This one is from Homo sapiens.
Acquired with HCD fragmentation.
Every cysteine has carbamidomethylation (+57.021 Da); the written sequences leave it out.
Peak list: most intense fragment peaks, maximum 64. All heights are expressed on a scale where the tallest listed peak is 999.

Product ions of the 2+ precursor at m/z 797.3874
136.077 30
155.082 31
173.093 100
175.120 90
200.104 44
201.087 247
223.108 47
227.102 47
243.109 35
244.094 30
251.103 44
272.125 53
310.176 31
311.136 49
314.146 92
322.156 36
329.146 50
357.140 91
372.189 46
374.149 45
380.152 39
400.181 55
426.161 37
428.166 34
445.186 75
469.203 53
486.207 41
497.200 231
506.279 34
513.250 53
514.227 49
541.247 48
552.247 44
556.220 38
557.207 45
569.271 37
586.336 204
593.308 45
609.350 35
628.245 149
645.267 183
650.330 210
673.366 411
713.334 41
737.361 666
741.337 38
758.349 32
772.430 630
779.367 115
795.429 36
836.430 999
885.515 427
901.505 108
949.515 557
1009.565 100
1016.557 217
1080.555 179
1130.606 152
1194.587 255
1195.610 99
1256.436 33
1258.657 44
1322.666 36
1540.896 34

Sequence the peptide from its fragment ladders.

The precursor at m/z 797.3874 with charge 2+ has a neutral mass of 1592.760 Da.

With water plus a proton (19.018) as the starting point, the y ladder from the C-terminus reads:
y1 175.120: +156.102 = R
y2 322.156: +147.036 = M(+15.99)
y4 506.279: +184.123 = a gap that may be A + L/I (this step gives no order)
y5 593.308: +87.029 = S
y6 650.330: +57.022 = G
y7 737.361: +87.031 = S
y8 836.430: +99.069 = V
y9 949.515: +113.085 = L/I
y10 1080.555: +131.040 = M
y? 1322.666: +242.111 = a gap that may be E + L/I, or N + Q (this step gives no order)
Spacing between the final y ion and MH+: 271.10 = a gap, not read here

The b ions, taken from the N-terminus, build up from a proton (1.007):
b2 201.087: +200.080 = a gap that may be A + E (this step gives no order)
b3 272.125: +71.038 = A
b4 329.146: +57.021 = G
b5 400.181: +71.035 = A
b6 514.227: +114.046 = N
b7 645.267: +131.040 = M
b8 758.349: +113.082 = L/I

Reading, N- to C-terminus: (200.080 Da)AGANMLVSGS(184.123 Da)M[+15.9949]R (unresolved stretches are given as masses). Read L as L or I.

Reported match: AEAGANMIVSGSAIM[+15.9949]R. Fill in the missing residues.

AE weighs 200.080, for the gap of 200.080.
AI weighs 184.121, for the gap of 184.123.
Whole peptide: calculated 1592.765 Da, measured 1592.760.

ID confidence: 99%
Peak identities: 173.093 a2, 175.120 y1, 200.104 int AGA, 201.087 b2, 243.109 int GAN, 272.125 b3, 311.136 b4-H2O, 314.146 int AGAN, 322.156 y2, 329.146 b4, 372.189 a5, 374.149 int GANM, 400.181 b5, 497.200 b6-NH3, 506.279 y4, 514.227 b6, 593.308 y5, 628.245 b7-NH3, 645.267 b7, 650.330 y6, 673.366 y7-CH4SO, 737.361 y7, 758.349 b8, 772.430 y8-CH4SO, 836.430 y8, 885.515 y9-CH4SO, 949.515 y9, 1016.557 y10-CH4SO, 1080.555 y10, 1130.606 y11-CH4SO, 1258.657 y13-CH4SO, 1322.666 y13